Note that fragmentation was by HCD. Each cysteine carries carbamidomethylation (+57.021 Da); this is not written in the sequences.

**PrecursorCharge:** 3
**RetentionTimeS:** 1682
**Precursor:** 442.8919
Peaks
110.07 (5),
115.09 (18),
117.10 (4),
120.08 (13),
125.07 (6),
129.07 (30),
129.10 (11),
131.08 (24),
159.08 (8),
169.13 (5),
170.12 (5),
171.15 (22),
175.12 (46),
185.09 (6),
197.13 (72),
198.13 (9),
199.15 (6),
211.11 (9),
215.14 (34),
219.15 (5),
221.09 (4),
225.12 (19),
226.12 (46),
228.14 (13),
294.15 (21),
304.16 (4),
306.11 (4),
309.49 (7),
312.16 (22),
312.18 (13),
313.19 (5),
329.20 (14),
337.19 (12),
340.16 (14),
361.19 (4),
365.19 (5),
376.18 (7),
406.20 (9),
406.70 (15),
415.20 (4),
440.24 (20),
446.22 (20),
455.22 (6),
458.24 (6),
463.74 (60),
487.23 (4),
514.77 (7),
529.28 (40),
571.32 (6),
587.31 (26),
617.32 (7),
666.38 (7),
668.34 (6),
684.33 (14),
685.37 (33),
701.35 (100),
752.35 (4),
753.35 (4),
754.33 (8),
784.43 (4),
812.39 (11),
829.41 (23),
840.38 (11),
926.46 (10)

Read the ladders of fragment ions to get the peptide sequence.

Precursor record: m/z 442.8919 | charge 3+ | neutral mass 1325.654 Da.

The y ladder begins at 19.018 (water plus a proton) and is read from the C-terminus:
y1 175.12: +156.10 = R
y2 312.18: +137.06 = H
y3 440.24: +128.06 = Q
y4 587.31: +147.07 = F
y5 701.35: +114.04 = N
y6 829.41: +128.06 = Q
y7 926.46: +97.05 = P
Remainder from the last y ion to MH+: 400.20 = a gap that this step does not resolve

That gives [400.20 Da]PQNFQHR; these steps do not settle the rest.

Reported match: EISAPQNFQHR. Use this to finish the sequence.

400.20: EISA, 400.196 by calculation
Total: 1325.648 Da calculated, 1325.654 Da from the precursor.

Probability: 99%
Assignments:
110.07 Imm-H
120.08 Imm-F
131.08 SA-CO internal
159.08 SA internal
175.12 y1
198.13 PQ-CO internal
215.14 a2
225.12 b2-H2O
226.12 PQ internal
312.16 b3-H2O
312.18 y2
340.16 PQN internal
406.70 y6-NH3²⁺
440.24 y3
455.22 y7-NH3²⁺
463.74 y7²⁺
487.23 PQNF internal
587.31 y4
684.33 y5-NH3
701.35 y5
752.35 PQNFQH internal
812.39 y6-NH3
829.41 y6
926.46 y7